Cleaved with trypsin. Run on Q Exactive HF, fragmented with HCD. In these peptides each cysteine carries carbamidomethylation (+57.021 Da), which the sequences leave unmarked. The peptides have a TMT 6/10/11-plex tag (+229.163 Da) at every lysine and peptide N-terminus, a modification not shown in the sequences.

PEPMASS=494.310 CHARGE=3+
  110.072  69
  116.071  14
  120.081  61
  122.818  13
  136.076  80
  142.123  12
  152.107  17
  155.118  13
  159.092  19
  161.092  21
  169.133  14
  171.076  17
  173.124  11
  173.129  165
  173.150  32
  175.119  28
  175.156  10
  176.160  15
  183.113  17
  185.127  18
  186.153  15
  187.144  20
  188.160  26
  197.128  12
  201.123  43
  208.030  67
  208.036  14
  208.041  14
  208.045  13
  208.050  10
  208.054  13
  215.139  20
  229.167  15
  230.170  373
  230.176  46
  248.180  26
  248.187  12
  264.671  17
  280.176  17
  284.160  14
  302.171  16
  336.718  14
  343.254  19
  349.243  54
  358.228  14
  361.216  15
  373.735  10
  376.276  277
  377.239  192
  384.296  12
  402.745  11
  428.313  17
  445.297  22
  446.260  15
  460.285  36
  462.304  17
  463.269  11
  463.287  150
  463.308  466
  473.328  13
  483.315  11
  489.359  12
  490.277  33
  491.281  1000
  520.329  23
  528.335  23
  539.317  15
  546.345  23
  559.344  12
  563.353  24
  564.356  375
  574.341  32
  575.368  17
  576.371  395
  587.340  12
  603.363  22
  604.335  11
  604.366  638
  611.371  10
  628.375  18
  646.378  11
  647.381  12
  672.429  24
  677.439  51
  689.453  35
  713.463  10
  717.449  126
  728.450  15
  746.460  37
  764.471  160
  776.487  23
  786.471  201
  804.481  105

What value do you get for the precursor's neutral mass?
With 1.00728 as the proton mass, (m/z − 1.00728) × 3 = 1479.908 Da.

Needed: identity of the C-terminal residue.
Lysine [K].

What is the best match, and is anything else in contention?
FNLISLTSK
Certainty: confident, 99%

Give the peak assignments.
376.28 = y1, 463.31 = y2, 564.36 = y3, 677.44 = y4, 764.47 = y5, 377.24 = b1, 491.28 = b2, 604.37 = b3, 717.45 = b4, 804.48 = b5, 445.30 = y2-H2O, 546.35 = y3-H2O, 746.46 = y5-H2O, 373.74 = y5-H2O++, 587.34 = b3-NH3, 786.47 = b5-H2O, 349.24 = a1, 463.29 = a2, 576.37 = a3, 689.45 = a4, 776.49 = a5, 173.13 = internal IS-CO, 183.11 = internal IS-H2O, 187.14 = internal LT-CO, 197.13 = internal LT-H2O, 201.12 = internal IS, 215.14 = internal LT, 284.16 = internal SLT-H2O, 302.17 = internal SLT, 120.08 = imm(F), 230.17 = cleaved tag

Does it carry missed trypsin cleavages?
No.

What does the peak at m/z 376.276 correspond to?
m/z 376.276 is labelled y1, which refers to the last residue (K), charge 1+.

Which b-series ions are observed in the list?
b1, b2, b3, b4 and b5.